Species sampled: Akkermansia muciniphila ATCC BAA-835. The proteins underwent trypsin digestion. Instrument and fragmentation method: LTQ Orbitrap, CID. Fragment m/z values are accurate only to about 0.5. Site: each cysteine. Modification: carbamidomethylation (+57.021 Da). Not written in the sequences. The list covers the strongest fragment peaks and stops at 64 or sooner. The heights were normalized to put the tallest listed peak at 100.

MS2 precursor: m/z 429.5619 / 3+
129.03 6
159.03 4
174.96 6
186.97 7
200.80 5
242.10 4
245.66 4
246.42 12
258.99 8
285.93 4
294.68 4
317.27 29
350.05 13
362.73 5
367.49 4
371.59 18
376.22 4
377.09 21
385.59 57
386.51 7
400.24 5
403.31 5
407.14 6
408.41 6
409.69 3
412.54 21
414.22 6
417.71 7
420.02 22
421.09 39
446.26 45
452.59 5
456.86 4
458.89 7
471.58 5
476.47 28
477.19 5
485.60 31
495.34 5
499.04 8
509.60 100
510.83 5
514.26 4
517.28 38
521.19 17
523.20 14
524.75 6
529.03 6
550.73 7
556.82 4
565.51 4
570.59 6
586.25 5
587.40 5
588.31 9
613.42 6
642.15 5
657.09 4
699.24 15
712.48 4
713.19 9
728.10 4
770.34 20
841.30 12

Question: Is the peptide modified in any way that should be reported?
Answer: Nope.

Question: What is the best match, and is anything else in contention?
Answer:
#1 IKAEQEAAEAAR (high)

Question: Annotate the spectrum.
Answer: 242.10 -> b2; 294.68 -> y6^2+; 317.27 -> y3; 350.05 -> b6^2+ or y7-H2O^2+; 377.09 -> b7-H2O^2+ or b7-NH3^2+; 385.59 -> b7^2+; 421.09 -> b8^2+; 446.26 -> y4; 485.60 -> b9^2+; 517.28 -> y5; 521.19 -> b10^2+; 523.20 -> y10^2+; 556.82 -> b11^2+; 587.40 -> y11^2+; 588.31 -> y6; 699.24 -> b6; 770.34 -> b7; 841.30 -> b8

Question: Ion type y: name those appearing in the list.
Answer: y3, y4, y5, y6, y10 and y11.